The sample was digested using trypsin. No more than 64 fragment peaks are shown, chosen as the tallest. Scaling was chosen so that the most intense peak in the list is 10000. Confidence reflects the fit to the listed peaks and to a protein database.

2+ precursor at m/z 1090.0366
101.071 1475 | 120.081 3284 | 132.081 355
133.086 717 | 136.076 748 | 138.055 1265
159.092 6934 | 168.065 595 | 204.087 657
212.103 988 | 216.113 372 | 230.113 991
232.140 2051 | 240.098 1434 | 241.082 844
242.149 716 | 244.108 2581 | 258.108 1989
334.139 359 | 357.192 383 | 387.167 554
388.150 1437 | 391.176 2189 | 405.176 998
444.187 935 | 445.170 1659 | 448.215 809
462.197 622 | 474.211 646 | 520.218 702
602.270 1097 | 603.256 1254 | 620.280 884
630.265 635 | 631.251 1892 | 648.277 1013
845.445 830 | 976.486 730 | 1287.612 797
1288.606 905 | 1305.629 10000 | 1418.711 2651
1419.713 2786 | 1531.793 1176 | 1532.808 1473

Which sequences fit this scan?
QEFGWIIPTMMGNLLSEGR
Conf.: high, 99%
Lower-ranked matches: n/a

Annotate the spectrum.
| m/z | ion |
|---|---|
| 232.140 | y2 |
| 448.215 | y4 |
| 845.445 | y8 |
| 976.486 | y9 |
| 1305.629 | y12 |
| 1418.711 | y13 |
| 1531.793 | y14 |
| 258.108 | b2 |
| 405.176 | b3 |
| 462.197 | b4 |
| 648.277 | b5 |
| 1287.612 | y12-H2O |
| 1288.606 | y12-NH3 |
| 240.098 | b2-H2O |
| 241.082 | b2-NH3 |
| 387.167 | b3-H2O |
| 388.150 | b3-NH3 |
| 444.187 | b4-H2O |
| 445.170 | b4-NH3 |
| 630.265 | b5-H2O |
| 631.251 | b5-NH3 |
| 101.071 | a1 |
| 230.113 | a2 |
| 620.280 | a5 |
| 216.113 | internal GW-CO |
| 244.108 | internal GW |
| 334.139 | internal EFG |
| 357.192 | internal GWI |
| 391.176 | internal FGW |
| 520.218 | internal EFGW |
| 120.081 | F immonium |
| 159.092 | W immonium |
| 1419.713 | y13 isotope |
| 1532.808 | y14 isotope |